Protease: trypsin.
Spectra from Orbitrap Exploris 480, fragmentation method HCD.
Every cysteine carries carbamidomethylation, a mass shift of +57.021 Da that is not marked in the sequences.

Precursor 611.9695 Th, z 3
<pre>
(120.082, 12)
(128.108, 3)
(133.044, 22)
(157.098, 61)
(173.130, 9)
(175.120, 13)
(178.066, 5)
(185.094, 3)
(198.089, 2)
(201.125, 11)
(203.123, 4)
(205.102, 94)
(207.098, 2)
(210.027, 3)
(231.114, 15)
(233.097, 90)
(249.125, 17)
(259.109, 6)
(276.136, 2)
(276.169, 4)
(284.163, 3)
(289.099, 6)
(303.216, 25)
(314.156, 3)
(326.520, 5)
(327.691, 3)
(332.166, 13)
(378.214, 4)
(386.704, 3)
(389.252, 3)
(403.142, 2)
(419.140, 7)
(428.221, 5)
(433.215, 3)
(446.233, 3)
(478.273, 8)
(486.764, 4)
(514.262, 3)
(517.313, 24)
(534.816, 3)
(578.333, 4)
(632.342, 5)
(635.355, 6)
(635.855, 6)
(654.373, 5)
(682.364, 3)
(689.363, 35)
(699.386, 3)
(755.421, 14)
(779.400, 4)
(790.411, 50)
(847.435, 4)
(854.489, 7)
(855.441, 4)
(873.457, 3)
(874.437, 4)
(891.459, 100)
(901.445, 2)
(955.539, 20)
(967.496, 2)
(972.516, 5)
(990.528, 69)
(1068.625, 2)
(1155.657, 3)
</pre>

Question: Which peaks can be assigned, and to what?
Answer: 120.08 -> Imm-F, 133.04 -> Imm-C(cam), 175.12 -> y1, 249.13 -> a2, 259.11 -> b2-H2O, 303.22 -> y2, 327.69 -> y5²⁺, 378.21 -> y6²⁺, 403.14 -> int(CQN), 419.14 -> b3-H2O, 478.27 -> y8²⁺, 517.31 -> y4, 534.82 -> y9²⁺, 578.33 -> y10²⁺, 635.36 -> y11²⁺, 635.86 -> y11²⁺ iso1, 654.37 -> y5, 699.39 -> y12²⁺, 755.42 -> y6, 779.40 -> y13²⁺, 854.49 -> y7, 955.54 -> y8, 1068.63 -> y9, 1155.66 -> y10

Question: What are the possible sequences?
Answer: EFCQNSITVTHVDKR
ID confidence: secure, 99%

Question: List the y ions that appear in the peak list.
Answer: y1, y2, y4, y5, y6, y7, y8, y9, y10, y11, y12 and y13.

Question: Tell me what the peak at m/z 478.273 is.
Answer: The signal at m/z 478.273 is annotated y8²⁺: the last 8 residues (TVTHVDKR), charge 2+.

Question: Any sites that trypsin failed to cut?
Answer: 1 altogether: after K14.